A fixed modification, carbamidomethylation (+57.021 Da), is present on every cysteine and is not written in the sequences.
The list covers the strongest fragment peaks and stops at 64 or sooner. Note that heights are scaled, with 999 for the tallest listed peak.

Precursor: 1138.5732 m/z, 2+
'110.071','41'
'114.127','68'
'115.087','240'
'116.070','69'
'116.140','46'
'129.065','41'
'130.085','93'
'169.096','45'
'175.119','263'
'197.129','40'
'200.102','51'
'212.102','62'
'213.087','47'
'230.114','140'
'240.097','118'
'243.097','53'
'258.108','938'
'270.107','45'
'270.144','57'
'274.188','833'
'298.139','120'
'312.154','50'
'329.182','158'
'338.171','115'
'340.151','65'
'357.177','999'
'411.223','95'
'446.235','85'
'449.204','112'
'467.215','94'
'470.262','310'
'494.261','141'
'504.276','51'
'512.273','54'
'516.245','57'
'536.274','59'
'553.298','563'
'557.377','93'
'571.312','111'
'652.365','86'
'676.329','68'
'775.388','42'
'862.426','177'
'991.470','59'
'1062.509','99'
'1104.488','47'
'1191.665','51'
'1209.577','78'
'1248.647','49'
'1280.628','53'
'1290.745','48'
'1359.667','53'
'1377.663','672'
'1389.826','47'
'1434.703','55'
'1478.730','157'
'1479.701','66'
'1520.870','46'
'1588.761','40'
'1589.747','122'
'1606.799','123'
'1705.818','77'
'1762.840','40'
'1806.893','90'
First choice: (me2)-NDVITVQTPAFAESVTEGDVR (prob. 0.90)
Formula: C98H158N26O36 | Mass error: -0.6 ppm | Share of listed intensity explained: 75% | Backbone bonds with an ion: 16 of 20 | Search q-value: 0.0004 | Protein's organism: Mus musculus
Annotated peaks:
* 357.177 = b3
* 258.108 = b2
* 274.188 = y2
* 1377.663 = y13
* 553.298 = b5-H2O
* 470.262 = b4
* 175.119 = y1
* 115.087 = a1
* 862.426 = y8
* 329.182 = a3
* 1478.730 = y14
* 230.114 = a2
* 1589.747 = y15-NH3
* 240.097 = b2-H2O
* 571.312 = b5
* 1062.509 = y10
* 1806.893 = y17
* 652.365 = b6-H2O
* 446.235 = y4
* 1209.577 = y11
* 676.329 = y6
* 340.151 = b3-NH3
* 991.470 = y9
* 516.245 = int PAFAE
* 270.144 = int TPA
* 1359.667 = y13-H2O
* 1280.628 = y12
* 169.096 = int PA
* 775.388 = y7
* 1588.761 = y15-H2O

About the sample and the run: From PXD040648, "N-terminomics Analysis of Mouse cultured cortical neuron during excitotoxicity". The sample was prepared from Mus musculus. Proteolysis: trypsin. Tandem mass spectra were obtained on LTQ Orbitrap by means of HCD fragmentation.